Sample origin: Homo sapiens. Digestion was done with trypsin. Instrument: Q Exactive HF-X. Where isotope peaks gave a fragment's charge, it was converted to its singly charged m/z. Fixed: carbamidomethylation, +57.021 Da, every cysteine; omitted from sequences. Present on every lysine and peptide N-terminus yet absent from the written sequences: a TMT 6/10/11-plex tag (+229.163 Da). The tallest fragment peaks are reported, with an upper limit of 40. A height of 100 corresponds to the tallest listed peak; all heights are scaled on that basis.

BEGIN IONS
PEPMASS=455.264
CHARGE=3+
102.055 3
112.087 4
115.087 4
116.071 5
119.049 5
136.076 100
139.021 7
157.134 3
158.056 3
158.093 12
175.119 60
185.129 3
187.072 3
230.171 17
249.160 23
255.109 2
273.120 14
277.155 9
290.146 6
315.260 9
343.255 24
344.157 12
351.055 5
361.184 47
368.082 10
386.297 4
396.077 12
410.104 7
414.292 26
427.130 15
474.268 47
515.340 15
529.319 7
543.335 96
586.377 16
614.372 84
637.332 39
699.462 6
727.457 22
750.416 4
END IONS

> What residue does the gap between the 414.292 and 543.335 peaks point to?
Here the gap is 129.043, a match for glutamate (E) with its residue mass of 129.043.

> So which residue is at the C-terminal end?
That is arginine (R).

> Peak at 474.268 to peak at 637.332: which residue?
The gap amounts to 163.064; the matching residue is tyrosine (Y) at residue mass 163.063.

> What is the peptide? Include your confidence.
LAEALYIADR
Confidence: 0.99
Competing matches: nothing close

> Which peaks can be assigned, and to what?
136.076,imm. Y
543.335,b3
614.372,b4
175.119,y1
474.268,y4
361.184,y3
637.332,y5
414.292,b2
343.255,b1
249.160,int(LY-CO)
727.457,b5
230.171,tag ion
586.377,a4
515.340,a3
273.120,y2-NH3
344.157,y3-NH3
158.093,y1-NH3
315.260,a1
277.155,int(LY)
290.146,y2
699.462,a5
386.297,a2
750.416,y6
112.087,imm. R-NH3
187.072,int(AD)
157.134,int(AL-CO)
102.055,imm. E
185.129,int(AL)